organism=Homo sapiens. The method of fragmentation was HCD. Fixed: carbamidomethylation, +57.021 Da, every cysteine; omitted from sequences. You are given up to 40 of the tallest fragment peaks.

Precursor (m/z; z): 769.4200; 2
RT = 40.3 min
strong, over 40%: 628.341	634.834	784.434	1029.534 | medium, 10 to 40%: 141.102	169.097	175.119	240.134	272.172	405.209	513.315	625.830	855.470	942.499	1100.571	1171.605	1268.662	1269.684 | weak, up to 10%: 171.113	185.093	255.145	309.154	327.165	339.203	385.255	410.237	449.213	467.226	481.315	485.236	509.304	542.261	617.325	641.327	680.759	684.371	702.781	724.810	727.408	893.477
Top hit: LGVPAASSAGVN[Deamidated]GALPR 0.99
PTMs: deamidation on N12
Elemental formula: C66H112N20O22
Mass error: -0.4 ppm
Matched intensity: 85%
Protein's organism: Homo sapiens
Measured neutral mass: 1536.825 Da
Order taken from the database: L1-G2, G13-A14
Ion assignments:
| m/z | ion |
|---|---|
| 141.102 | PA-CO internal |
| 169.097 | PA internal |
| 171.113 | b2 |
| 175.119 | y1 |
| 240.134 | PAA internal |
| 255.145 | y2-NH3 |
| 272.172 | y2 |
| 327.165 | PAAS internal |
| 339.203 | VPAA internal |
| 385.255 | y3 |
| 481.315 | a6 |
| 485.236 | PAASSA internal |
| 509.304 | b6 |
| 513.315 | y5 |
| 625.830 | y14-H2O^2+ |
| 628.341 | y6 |
| 634.834 | y14^2+ |
| 684.371 | y15^2+ |
| 727.408 | y7 |
| 784.434 | y8 |
| 855.470 | y9 |
| 942.499 | y10 |
| 1029.534 | y11 |
| 1100.571 | y12 |
| 1171.605 | y13 |
| 1268.662 | y14 |